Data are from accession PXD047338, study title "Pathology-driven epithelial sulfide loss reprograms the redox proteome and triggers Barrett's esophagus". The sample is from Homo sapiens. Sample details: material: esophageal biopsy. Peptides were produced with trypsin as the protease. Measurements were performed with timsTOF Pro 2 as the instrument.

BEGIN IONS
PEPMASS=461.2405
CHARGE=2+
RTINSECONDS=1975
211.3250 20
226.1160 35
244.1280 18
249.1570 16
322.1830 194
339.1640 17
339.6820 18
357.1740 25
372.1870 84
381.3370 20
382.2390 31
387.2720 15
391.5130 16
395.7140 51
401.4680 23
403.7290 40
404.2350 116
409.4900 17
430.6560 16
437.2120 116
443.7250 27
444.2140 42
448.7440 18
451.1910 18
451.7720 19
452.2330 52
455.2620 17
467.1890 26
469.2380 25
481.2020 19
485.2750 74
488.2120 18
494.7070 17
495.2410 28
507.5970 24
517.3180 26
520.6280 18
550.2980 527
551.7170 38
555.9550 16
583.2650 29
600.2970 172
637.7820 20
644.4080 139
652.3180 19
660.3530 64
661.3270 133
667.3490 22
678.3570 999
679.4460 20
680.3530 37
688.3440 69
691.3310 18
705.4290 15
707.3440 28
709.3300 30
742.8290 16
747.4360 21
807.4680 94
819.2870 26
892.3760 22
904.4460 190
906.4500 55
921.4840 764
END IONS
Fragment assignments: y5 (678.3570), y4 (550.2980), y2 (322.1830), b5 (600.2970), y5-NH3 (661.3270), y3 (437.2120), b3 (372.1870), b4 (485.2750), y5-H2O (660.3530), precursor-H2O²⁺ (452.2330), y6²⁺ (403.7290), b2-H2O (226.1160), b5-NH3 (583.2650), int. QID (357.1740), b2 (244.1280), y5²⁺ (339.6820)
Peptide matches:
  DKQIDFR - secure
Modifications: none; Calculated monoisotopic mass: 920.4716 Da; Mass error: -5.6 ppm; Bond coverage: 5 of 6; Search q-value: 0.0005; From protein: Desmoplakin (DSP, P15924); Residues: 871-877; Order not fixed by the main ion series: F6-R7